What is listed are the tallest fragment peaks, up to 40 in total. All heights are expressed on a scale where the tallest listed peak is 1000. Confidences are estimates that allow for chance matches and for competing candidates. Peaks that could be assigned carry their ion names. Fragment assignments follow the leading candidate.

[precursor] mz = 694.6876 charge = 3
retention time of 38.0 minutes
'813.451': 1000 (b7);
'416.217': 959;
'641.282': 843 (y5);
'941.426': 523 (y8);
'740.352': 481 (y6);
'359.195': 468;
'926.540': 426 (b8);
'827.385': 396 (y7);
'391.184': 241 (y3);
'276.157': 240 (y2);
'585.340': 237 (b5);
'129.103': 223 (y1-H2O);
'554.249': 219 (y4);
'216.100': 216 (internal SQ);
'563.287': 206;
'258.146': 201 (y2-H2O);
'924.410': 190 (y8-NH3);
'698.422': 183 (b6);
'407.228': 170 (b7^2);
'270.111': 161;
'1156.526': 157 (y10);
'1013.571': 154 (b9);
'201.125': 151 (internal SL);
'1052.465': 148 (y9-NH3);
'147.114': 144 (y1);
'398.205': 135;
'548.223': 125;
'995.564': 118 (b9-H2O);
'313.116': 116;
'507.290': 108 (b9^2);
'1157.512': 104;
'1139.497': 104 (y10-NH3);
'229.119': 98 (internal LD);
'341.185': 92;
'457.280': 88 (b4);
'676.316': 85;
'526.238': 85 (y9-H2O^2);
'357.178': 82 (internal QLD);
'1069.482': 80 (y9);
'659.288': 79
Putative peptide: KSLQQLDISQNSVSYDEK
Assignment confidence: 0.99
Modified residues: none
Elemental formula: C88H144N24O34
Mass error: +6.4 ppm
Share of listed intensity explained: 74%
Protein: Toll-like receptor 1 (TLR1, Q15399)
Precursor neutral mass: 2081.041 Da

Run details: The sample material stems from Homo sapiens. Dissociation method: HCD.